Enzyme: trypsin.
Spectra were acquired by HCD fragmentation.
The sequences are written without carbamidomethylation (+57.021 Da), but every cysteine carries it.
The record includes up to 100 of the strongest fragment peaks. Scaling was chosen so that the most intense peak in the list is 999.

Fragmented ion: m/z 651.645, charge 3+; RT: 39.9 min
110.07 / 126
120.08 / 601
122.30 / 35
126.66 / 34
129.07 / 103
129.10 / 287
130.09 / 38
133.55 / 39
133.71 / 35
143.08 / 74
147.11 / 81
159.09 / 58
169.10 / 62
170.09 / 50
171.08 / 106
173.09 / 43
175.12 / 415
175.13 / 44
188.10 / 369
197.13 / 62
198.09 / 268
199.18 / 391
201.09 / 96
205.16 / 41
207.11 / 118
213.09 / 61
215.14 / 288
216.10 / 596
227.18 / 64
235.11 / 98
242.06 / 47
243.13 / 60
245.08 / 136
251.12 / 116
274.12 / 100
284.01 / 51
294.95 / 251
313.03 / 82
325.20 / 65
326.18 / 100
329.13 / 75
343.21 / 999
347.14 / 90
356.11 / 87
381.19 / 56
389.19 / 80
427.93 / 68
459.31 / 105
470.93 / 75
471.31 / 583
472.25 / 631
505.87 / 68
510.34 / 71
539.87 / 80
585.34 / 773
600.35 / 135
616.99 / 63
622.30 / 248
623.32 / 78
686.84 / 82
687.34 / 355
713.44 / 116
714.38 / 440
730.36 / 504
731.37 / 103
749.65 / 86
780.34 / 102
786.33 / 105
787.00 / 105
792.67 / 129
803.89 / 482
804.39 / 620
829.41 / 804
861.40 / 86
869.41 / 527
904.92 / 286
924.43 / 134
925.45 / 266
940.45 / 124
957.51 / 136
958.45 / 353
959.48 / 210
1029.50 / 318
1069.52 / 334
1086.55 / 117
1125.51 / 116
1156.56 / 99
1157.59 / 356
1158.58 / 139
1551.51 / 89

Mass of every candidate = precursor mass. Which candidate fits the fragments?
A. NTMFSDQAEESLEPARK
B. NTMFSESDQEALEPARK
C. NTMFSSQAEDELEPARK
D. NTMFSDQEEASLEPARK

The answer is C.

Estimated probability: 99%
Marked peaks: 804.39 y14(2+) iso1; 120.08 Imm-F; 216.10 b2; 471.31 y4; 869.41 y15(2+); 730.36 y13(2+); 803.89 y14(2+); 188.10 a2; 1157.59 y10; 1069.52 y9-17; 129.10 y1-18; 198.09 b2-18; 957.51 y8; 600.35 y5; 1086.55 y9; 713.44 y6; 347.14 b3; 686.84 y12(2+); 147.11 y1; 329.13 b3-18; 325.20 int PAR; 130.09 y1-17